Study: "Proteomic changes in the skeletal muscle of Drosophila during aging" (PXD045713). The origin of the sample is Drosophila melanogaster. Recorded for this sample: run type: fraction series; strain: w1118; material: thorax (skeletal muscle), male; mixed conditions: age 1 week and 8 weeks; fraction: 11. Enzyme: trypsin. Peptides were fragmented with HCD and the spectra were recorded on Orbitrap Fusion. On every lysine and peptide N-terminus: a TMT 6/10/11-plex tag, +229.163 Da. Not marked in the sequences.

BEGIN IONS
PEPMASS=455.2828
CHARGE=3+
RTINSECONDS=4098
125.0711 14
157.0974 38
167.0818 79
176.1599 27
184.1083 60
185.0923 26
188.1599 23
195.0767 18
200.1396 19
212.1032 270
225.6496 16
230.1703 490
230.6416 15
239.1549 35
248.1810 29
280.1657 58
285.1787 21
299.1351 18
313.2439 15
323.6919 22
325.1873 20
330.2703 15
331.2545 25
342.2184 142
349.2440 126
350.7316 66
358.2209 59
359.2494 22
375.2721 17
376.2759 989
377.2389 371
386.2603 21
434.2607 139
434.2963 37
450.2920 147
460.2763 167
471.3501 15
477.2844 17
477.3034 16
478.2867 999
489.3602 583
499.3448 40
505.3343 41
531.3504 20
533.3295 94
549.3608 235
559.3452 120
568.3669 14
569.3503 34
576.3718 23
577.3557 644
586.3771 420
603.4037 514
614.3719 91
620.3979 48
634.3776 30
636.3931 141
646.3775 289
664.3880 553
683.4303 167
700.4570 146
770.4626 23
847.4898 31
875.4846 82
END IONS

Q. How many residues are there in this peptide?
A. Its length is 8 residues.

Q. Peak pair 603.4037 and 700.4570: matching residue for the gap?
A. The separation is 97.0533, consistent with proline (P) at residue mass 97.0528.

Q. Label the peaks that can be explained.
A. internal SP-CO at 157.10 | internal SP-H2O at 167.08 | internal PN-CO at 184.11 | internal SP at 185.09 | internal PN at 212.10 | cleaved tag at 230.17 | internal SPN at 299.14 | internal PNL at 325.19 | y4-NH3++ at 342.22 | a1 at 349.24 | y4++ at 350.73 | y1-NH3 at 359.25 | y1 at 376.28 | b1 at 377.24 | a2 at 450.29 | b2-H2O at 460.28 | y2-H2O at 471.35 | b2 at 478.29 | y2 at 489.36 | a3 at 549.36 | b3-H2O at 559.35 | b3 at 577.36 | y3-NH3 at 586.38 | y3 at 603.40 | a4 at 636.39 | b4-H2O at 646.38 | b4 at 664.39 | y4-NH3 at 683.43 | y4 at 700.46 | y5-NH3 at 770.46 | a6 at 847.49 | b6 at 875.48

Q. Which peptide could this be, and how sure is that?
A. FTVSPNLK (99%)

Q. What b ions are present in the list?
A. b1, b2, b3, b4 and b6.